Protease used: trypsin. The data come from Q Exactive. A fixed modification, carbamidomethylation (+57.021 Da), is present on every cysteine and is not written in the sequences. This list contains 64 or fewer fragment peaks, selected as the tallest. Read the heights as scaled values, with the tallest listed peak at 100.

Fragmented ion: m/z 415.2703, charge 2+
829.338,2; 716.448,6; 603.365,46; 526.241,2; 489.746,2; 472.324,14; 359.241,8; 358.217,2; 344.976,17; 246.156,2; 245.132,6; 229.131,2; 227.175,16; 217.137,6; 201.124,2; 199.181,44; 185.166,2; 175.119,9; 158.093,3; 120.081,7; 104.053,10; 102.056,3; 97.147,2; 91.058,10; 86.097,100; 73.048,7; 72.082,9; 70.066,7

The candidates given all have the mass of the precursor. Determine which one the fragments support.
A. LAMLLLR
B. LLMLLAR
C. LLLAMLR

Result: B, LLMLLAR. b and y ions that find a matching peak: 2 for A, 8 for B and 4 for C.

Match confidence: very strong
Fragment ions: {"175.119": "y1", "246.156": "y2", "359.241": "y3", "472.324": "y4", "603.365": "y5", "716.448": "y6", "227.175": "b2", "358.217": "b3", "158.093": "y1-NH3", "229.131": "y2-NH3", "199.181": "a2", "217.137": "int LM-CO", "245.132": "int LM", "86.097": "immonium L/I", "104.053": "immonium M"}